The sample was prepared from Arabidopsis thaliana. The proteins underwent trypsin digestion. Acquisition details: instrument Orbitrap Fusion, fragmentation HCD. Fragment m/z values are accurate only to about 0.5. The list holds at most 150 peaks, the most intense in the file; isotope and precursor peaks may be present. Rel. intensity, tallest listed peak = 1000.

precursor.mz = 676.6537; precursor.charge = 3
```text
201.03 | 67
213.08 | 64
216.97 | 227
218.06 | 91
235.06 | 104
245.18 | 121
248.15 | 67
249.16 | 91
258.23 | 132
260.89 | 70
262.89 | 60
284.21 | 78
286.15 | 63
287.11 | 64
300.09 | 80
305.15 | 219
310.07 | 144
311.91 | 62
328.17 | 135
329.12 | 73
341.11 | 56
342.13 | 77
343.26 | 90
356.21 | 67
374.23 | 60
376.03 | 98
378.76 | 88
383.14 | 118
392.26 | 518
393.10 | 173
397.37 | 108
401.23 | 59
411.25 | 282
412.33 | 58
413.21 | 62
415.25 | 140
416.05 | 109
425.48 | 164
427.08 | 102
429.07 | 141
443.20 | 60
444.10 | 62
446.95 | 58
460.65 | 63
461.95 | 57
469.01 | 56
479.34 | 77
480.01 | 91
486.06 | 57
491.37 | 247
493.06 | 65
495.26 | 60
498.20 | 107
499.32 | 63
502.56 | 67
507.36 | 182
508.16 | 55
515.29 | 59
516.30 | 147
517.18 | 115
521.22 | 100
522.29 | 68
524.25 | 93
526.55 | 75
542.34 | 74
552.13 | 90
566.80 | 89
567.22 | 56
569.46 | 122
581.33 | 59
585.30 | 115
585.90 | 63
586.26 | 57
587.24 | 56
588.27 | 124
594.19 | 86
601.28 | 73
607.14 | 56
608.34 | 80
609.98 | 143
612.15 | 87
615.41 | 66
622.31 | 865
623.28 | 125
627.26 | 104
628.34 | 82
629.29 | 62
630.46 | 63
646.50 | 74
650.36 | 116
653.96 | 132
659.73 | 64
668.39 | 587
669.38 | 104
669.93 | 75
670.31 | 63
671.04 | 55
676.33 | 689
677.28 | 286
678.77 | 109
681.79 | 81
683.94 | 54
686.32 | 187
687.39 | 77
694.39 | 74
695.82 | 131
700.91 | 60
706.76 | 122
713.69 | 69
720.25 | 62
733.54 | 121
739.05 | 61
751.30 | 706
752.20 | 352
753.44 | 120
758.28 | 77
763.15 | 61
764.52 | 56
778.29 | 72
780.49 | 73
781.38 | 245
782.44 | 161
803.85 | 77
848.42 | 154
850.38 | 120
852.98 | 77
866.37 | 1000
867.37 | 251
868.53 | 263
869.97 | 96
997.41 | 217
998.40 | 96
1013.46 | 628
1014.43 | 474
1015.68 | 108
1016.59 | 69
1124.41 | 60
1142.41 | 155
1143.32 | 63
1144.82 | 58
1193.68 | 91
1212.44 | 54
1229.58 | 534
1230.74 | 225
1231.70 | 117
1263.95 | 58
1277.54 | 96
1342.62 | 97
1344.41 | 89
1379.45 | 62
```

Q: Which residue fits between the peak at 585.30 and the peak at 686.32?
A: The two peaks differ by 101.02; this matches threonine (T), residue mass 101.05.

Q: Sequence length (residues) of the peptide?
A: 19 residues.

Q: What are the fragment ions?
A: y2 = 248.15, y3 = 305.15, y4 = 392.26, y5 = 491.37, y6 = 622.31, y7 = 751.30, y8 = 866.37, y9 = 1013.46, y9 2+ = 507.36, y10 = 1142.41, y11 = 1229.58, y11 2+ = 615.41, y12 = 1342.62, b3 = 258.23, b6 = 585.30, b7 = 686.32, b12 = 1277.54, y4-H2O = 374.23, b7-H2O = 668.39, b8-H2O = 781.38, y4 M+1 = 393.10, y6 M+1 = 623.28, b7-H2O M+1 = 669.38, b7 M+1 = 687.39, y7 M+1 = 752.20, b8-H2O M+1 = 782.44, y8 M+1 = 867.37, y9 M+1 = 1014.43, y10 M+1 = 1143.32, y11 M+1 = 1230.74

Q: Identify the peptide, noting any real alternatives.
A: VASPTETISEFDEMVSGTK
Match confidence: 99%

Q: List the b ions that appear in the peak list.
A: b3, b6, b7 and b12.

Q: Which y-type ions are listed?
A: y2, y3, y4, y5, y6, y7, y8, y9, y10, y11 and y12.

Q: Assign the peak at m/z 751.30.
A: m/z 751.30 is due to y7, that is, the last 7 residues (EMVSGTK), charge 1+.

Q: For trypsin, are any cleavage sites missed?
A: The peptide contains none.